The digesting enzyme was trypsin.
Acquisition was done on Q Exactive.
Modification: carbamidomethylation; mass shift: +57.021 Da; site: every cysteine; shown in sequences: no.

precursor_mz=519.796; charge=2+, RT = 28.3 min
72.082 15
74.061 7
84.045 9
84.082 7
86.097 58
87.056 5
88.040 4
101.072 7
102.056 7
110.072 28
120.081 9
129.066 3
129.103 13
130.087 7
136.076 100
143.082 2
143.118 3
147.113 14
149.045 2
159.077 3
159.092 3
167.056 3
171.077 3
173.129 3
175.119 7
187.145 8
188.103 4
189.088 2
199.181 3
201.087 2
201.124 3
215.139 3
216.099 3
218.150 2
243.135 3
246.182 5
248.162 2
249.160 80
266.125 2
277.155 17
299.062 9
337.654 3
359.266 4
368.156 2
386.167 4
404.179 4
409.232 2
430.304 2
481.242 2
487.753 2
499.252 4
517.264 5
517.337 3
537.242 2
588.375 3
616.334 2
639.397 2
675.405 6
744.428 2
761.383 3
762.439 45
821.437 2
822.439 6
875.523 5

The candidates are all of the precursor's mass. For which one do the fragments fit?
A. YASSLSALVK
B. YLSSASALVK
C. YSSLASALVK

Answer: B

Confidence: 99%
Assignments:
y(1)+: 147.113
y(2)+: 246.182
y(3)+: 359.266
y(4)+: 430.304
y(5)+: 517.337
y(6)+: 588.375
y(7)+: 675.405
y(8)+: 762.439
y(9)+: 875.523
b(2)+: 277.155
y(1)-H2O+: 129.103
y(1)-NH3+: 130.087
y(8)-H2O+: 744.428
a(2)+: 249.160
int. SA: 159.077
int. LS-CO: 173.129
int. LS: 201.124
immonium V: 72.082
immonium K-NH3: 84.082
immonium L/I: 86.097
immonium Y: 136.076